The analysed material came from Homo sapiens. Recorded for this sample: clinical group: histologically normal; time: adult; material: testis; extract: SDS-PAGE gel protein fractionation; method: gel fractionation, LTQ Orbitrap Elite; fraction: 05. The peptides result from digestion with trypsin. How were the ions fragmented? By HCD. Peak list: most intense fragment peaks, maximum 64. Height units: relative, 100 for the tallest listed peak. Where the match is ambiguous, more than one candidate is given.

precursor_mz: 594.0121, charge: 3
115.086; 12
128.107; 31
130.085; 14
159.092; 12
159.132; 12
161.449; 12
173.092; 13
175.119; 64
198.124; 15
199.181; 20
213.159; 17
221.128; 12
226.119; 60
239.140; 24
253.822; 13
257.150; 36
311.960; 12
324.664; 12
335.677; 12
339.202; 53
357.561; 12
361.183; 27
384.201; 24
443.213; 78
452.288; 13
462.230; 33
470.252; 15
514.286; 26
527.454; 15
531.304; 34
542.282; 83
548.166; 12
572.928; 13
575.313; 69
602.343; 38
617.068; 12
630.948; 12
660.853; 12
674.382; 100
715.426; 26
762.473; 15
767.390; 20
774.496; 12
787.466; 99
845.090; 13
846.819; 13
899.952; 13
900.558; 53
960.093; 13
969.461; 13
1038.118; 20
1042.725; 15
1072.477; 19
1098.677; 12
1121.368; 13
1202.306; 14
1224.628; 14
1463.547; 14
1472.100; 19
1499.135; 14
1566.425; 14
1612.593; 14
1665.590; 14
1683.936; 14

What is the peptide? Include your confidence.
[+42.0106]-ITEGVPQLLIVLTADR, firm

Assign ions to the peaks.
  128.11 a1
  173.09 int. TA
  175.12 y1
  198.12 int. PQ-CO
  213.16 int. IV
  226.12 int. PQ
  239.14 b2-H2O
  257.15 b2
  339.20 int. PQL
  361.18 y3
  443.21 b4
  452.29 int. PQLL
  462.23 y4
  514.29 a5
  542.28 b5
  575.31 y5
  674.38 y6
  767.39 b7
  787.47 y7
  900.56 y8

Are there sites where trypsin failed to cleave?
No.

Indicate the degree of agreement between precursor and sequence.
The computed m/z is 594.0120; the error is therefore +0.2 ppm.

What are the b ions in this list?
b2, b4, b5 and b7.

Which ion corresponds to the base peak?
The ion y6 accounts for m/z 674.382: the last 6 residues (VLTADR), charge 1+.